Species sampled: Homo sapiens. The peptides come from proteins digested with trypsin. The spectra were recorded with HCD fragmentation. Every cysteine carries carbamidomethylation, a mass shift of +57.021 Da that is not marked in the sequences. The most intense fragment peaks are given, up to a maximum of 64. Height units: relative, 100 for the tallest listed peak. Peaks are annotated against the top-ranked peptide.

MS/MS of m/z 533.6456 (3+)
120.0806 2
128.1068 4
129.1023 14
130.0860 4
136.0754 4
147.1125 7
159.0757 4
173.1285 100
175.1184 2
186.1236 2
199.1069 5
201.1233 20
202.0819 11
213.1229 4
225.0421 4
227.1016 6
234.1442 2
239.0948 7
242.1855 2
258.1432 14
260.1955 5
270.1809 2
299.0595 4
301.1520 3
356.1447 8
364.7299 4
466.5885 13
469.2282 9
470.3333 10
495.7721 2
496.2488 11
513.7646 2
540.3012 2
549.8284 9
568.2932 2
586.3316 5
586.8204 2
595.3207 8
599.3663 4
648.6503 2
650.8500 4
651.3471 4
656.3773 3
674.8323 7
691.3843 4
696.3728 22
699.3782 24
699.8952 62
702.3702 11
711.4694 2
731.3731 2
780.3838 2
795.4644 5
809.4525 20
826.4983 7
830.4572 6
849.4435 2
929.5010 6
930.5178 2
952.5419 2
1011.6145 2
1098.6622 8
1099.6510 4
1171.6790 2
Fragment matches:
mz,ion
129.1023,y1-H2O
130.0860,y1-NH3
147.1125,y1
173.1285,a2
186.1236,GK internal
201.1233,b2
202.0819,SN internal
242.1855,y2-H2O
260.1955,y2
301.1520,SNV internal
470.3333,y4
549.8284,y10^2+
599.3663,y11^2+
656.3773,y12^2+
691.3843,y13-NH3^2+
699.8952,y13^2+
711.4694,y6
826.4983,y7
1011.6145,y9
1098.6622,y10
Match: SISNVSGKDIQPLIK
P(correct): 90%
Modified residues: none; Explained intensity: 52%; Cleavages seen: 10 of 14; Source protein: Transcription initiation factor TFIID subunit 2 (TAF2, Q6P1X5); Observed mass: 1597.915 Da; Residues whose order the peaks leave open: S1-I2, G7-K8, I10-Q11, P12-L13